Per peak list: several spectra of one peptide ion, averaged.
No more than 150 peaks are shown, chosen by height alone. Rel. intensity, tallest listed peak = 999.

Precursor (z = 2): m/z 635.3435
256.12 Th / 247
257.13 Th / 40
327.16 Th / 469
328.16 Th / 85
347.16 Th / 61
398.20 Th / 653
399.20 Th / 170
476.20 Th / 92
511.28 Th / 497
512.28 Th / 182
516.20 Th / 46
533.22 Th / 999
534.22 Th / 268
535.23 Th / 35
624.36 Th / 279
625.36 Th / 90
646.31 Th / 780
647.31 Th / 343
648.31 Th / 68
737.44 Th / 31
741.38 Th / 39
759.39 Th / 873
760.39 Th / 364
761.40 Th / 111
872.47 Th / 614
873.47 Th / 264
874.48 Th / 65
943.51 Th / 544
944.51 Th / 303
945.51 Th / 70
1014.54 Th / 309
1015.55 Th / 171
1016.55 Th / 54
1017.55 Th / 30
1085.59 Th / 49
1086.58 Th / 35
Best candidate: (+42.01)-AAAAALLLGEDGR
How sure: near certain, 99%
Formula: C54H92N16O19; Share of listed intensity explained: 100%; Order not shown by the fragments: A1-A2, D11-R13
What each peak is: 256.12 (b3), 257.13 (b3 isotope), 327.16 (b4), 328.16 (b4 isotope), 347.16 (y3), 398.20 (b5), 399.20 (b5 isotope), 476.20 (y4), 511.28 (b6), 512.28 (b6 isotope), 516.20 (y5-NH3), 533.22 (y5), 534.22 (y5 isotope), 535.23 (y5 2nd isotope), 624.36 (b7), 625.36 (b7 isotope), 646.31 (y6), 647.31 (y6 isotope), 648.31 (y6 2nd isotope), 737.44 (b8), 741.38 (y7-H2O), 759.39 (y7), 760.39 (y7 isotope), 761.40 (y7 2nd isotope), 872.47 (y8), 873.47 (y8 isotope), 874.48 (y8 2nd isotope), 943.51 (y9), 944.51 (y9 isotope), 945.51 (y9 2nd isotope), 1014.54 (y10), 1015.55 (y10 isotope), 1016.55 (y10 2nd isotope), 1017.55 (y10 3rd isotope), 1085.59 (y11), 1086.58 (y11 isotope)

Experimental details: Sample from Zea mays. Fragmentation by CID.